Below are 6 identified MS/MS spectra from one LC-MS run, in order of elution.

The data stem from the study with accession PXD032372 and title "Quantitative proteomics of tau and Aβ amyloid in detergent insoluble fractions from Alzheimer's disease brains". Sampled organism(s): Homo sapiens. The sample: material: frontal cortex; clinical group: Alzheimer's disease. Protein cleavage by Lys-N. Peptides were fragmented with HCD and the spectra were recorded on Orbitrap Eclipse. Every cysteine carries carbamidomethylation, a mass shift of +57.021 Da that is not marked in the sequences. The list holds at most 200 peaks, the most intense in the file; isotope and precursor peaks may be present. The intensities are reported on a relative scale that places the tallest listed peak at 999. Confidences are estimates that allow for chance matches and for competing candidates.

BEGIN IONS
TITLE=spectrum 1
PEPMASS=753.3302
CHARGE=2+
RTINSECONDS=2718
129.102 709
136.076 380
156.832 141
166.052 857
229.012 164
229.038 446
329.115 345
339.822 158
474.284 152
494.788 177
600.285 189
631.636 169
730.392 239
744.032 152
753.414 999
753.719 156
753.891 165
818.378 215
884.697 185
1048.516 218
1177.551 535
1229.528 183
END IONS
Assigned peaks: 136.076 -> imm. Y; 166.052 -> y1; 329.115 -> y2; 1048.516 -> b9; 1177.551 -> b10
Rank 1: KLTNSQNFDEYM(ox)
Confidence: probable, 90%

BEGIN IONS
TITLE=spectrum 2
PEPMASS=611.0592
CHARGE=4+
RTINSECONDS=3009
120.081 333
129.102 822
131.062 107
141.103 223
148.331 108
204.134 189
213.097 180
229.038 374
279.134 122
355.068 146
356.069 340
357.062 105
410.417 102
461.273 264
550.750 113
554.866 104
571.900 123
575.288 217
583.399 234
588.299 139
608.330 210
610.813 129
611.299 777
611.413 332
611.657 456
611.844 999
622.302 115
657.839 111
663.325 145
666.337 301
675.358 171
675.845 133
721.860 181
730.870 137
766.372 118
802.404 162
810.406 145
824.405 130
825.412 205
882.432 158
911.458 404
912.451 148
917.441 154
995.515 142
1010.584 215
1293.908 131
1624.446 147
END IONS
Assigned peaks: 120.081 -> imm. F; 129.102 -> y1-H2O; 204.134 -> y2; 461.273 -> y5; 588.299 -> b5; 608.330 -> y6; 657.839 -> b12-NH3++; 666.337 -> b12++; 721.860 -> b13-NH3++; 824.405 -> y8; 911.458 -> y9; 917.441 -> b8
Rank 1: KTTQETIDKTANQASDTFSGIGK
Confidence: probable, 90%

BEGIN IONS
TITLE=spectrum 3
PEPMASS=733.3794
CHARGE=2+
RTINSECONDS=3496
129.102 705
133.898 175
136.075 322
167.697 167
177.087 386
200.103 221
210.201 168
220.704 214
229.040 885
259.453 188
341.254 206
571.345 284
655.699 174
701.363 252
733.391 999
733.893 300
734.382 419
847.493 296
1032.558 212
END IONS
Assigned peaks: 136.075 -> imm. Y; 177.087 -> y2; 341.254 -> b3; 571.345 -> b5; 847.493 -> b7; 1032.558 -> b9
Rank 1: KVITEYLNAQESA
Confidence: probable, 90%

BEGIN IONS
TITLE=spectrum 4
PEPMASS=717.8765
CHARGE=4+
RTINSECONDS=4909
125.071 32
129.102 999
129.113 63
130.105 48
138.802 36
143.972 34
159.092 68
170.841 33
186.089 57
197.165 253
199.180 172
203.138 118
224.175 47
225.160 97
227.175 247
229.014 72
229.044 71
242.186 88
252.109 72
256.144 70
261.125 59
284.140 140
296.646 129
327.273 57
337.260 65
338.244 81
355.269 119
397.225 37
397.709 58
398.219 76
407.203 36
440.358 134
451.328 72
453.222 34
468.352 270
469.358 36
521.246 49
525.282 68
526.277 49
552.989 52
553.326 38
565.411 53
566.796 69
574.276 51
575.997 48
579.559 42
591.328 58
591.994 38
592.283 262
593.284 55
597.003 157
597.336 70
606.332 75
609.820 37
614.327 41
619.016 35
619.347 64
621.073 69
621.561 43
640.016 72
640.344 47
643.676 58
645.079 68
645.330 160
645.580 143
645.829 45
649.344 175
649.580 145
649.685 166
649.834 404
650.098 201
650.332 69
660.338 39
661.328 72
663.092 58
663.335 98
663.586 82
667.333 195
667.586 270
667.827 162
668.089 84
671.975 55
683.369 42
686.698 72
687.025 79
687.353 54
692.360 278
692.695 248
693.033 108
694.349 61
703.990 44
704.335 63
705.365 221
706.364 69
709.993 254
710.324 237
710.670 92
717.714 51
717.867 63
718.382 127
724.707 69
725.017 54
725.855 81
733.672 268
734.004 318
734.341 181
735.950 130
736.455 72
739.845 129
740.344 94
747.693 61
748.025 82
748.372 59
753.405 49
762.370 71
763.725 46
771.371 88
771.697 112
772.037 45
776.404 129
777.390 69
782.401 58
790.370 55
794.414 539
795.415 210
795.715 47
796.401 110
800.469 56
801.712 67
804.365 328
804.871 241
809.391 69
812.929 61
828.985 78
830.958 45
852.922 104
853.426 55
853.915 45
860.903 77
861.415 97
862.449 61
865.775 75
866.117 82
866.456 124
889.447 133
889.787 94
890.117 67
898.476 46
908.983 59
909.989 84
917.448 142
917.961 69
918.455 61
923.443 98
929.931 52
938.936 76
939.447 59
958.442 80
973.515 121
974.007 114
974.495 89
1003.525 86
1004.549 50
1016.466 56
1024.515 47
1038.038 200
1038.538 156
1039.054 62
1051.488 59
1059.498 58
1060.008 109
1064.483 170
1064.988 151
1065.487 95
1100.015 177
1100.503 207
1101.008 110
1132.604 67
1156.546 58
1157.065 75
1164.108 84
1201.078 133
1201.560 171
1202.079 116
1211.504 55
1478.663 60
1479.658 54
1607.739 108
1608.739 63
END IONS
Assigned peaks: 129.113 -> imm. R; 159.092 -> imm. W; 203.138 -> y2; 224.175 -> b2-H2O; 225.160 -> b2-NH3; 242.186 -> b2; 327.273 -> a3; 337.260 -> b3-H2O; 338.244 -> b3-NH3; 355.269 -> b3; 397.709 -> y8++; 407.203 -> int PATH; 440.358 -> a4; 451.328 -> b4-NH3; 453.222 -> y9-H2O++; 468.352 -> b4; 469.358 -> b4 13C; 521.246 -> int PATHN; 525.282 -> y5; 552.989 -> b14+++; 553.326 -> b14+++ 13C; 565.411 -> b5; 592.283 -> int PATHNA; 593.284 -> int PATHNA 13C; 606.332 -> b15+++; 649.344 -> b16+++; 692.360 -> b17+++; 692.695 -> b17+++ 13C; 693.033 -> b17+++ 13C2; 724.707 -> b18+++; 735.950 -> b12++; 736.455 -> b12++ 13C; 753.405 -> int PWLEAR; 776.404 -> y8-H2O; 777.390 -> y8-NH3; 794.414 -> y8; 795.415 -> y8 13C; 800.469 -> b13++; 828.985 -> b14++; 865.775 -> b22+++; 889.447 -> b23+++; 889.787 -> b23+++ 13C; 890.117 -> b23+++ 13C2; 908.983 -> b15++; 923.443 -> y9; 929.931 -> y17-NH3++; 973.515 -> b16++; 1038.038 -> b17++; 1038.538 -> b17++ 13C; 1059.498 -> y19++; 1060.008 -> y19++ 13C; 1164.108 -> b20-NH3++; 1201.078 -> y21++
Rank 1: KLLLPWLEARIHEGCEEPATHNALA
Confidence: confident, 99%

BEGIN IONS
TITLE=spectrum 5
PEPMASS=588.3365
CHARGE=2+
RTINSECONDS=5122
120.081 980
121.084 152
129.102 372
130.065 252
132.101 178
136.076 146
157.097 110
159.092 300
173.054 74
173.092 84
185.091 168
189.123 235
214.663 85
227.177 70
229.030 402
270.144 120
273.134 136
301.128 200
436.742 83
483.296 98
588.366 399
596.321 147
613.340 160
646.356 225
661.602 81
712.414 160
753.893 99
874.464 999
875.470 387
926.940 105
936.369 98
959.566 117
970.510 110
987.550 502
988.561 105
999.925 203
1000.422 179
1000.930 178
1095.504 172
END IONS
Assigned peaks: 136.076 -> imm. Y; 189.123 -> y2; 270.144 -> b3-NH3; 483.296 -> b5; 646.356 -> b6; 874.464 -> b8; 875.470 -> b8 13C; 987.550 -> b9; 988.561 -> b9 13C
Rank 1: KASPVYLDILG
Confidence: probable, 90%

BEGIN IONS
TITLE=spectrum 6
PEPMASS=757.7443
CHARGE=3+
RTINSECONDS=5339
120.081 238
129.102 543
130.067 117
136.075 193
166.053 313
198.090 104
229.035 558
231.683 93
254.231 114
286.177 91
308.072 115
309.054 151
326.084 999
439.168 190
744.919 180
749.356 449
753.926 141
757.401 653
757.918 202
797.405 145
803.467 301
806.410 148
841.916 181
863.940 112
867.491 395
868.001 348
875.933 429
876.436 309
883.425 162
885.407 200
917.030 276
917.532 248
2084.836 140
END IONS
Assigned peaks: 166.053 -> y1; 308.072 -> y2-H2O; 326.084 -> y2; 439.168 -> y3; 744.919 -> b14-H2O++; 753.926 -> b14++; 803.467 -> b15++; 867.491 -> b16++; 917.030 -> b17++; 917.532 -> b17++ 13C
Rank 1: KIEVRIPTPLNTSGVQVICM(ox)
Confidence: probable, 90%